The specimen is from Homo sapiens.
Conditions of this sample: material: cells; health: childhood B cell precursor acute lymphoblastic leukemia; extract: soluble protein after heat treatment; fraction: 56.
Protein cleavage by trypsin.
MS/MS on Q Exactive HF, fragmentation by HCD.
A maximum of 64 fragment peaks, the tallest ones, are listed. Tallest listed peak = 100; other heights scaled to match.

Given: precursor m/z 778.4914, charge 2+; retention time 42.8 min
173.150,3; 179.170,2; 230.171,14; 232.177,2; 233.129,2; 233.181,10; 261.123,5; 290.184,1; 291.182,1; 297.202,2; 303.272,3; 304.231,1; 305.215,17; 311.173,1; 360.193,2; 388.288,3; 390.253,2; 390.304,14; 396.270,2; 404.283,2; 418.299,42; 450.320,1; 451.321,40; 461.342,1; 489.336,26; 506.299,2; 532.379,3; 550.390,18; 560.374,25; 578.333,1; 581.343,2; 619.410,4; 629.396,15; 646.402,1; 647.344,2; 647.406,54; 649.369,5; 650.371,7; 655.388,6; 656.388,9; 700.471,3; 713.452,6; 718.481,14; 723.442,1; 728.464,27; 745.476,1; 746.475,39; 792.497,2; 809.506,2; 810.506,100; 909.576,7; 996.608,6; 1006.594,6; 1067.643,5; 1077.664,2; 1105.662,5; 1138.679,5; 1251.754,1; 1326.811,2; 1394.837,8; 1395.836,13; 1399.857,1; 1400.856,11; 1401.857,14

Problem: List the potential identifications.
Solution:
1) [TMTpro]-LAASVPYVK[TMTpro] - 0.99

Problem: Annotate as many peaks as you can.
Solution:
| m/z | ion |
|---|---|
| 451.321 | y1 |
| 550.390 | y2 |
| 713.452 | y3 |
| 810.506 | y4 |
| 909.576 | y5 |
| 996.608 | y6 |
| 1067.643 | y7 |
| 1138.679 | y8 |
| 418.299 | b1 |
| 489.336 | b2 |
| 560.374 | b3 |
| 647.406 | b4 |
| 746.475 | b5 |
| 1006.594 | b7 |
| 1105.662 | b8 |
| 792.497 | y4-H2O |
| 629.396 | b4-H2O |
| 728.464 | b5-H2O |
| 390.304 | a1 |
| 461.342 | a2 |
| 532.379 | a3 |
| 619.410 | a4 |
| 718.481 | a5 |
| 1077.664 | a8 |
| 233.129 | internal PY-CO |
| 261.123 | internal PY |
| 360.193 | internal VPY |
| 305.215 | cleaved tag |